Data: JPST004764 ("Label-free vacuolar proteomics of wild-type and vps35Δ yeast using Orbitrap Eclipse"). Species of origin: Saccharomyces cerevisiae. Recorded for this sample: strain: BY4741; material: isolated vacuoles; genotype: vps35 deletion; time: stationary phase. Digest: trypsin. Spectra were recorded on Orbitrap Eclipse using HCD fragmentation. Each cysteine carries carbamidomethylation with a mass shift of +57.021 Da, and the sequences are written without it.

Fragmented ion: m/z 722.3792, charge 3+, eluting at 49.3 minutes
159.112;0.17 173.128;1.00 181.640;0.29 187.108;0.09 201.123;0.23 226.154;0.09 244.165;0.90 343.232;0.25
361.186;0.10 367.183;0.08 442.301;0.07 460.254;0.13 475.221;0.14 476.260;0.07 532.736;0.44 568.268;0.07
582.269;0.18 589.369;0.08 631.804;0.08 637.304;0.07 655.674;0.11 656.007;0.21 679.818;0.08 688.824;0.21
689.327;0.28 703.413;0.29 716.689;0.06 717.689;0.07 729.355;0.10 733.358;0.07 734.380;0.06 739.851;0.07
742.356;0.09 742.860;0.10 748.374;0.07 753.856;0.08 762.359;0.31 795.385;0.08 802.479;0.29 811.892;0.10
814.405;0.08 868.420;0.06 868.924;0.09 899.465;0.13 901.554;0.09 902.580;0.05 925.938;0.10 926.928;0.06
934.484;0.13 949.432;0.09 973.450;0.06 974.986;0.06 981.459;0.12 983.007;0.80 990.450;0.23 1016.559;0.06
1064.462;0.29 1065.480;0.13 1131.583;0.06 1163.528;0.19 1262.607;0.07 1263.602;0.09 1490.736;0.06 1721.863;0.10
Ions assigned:
ion	m/z
y(2)+	244.165
y(3)+	343.232
y(4)+	442.301
y(5)+	589.369
y(6)+	703.413
y(7)+	802.479
y(8)+	901.554
y(17)++	934.484
y(18)++	983.007
y(18)+++	655.674
b(2)+	201.123
y(2)-H2O+	226.154
y(15)-H2O+	1721.863
a(2)+	173.128
int(VNF)	361.186
int(VVNF)	460.254
int(PAGIH)	476.260
y(18)+++ iso1	656.007
Proposed peptide: SLPAGIHEQTDDVVNFVVPK
P(correct): 0.99
Mods: none
Chemical formula: C97H153N25O31
Calculated mass: 2164.1164 Da
Intensity explained: 47%
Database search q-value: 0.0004
Species: Saccharomyces cerevisiae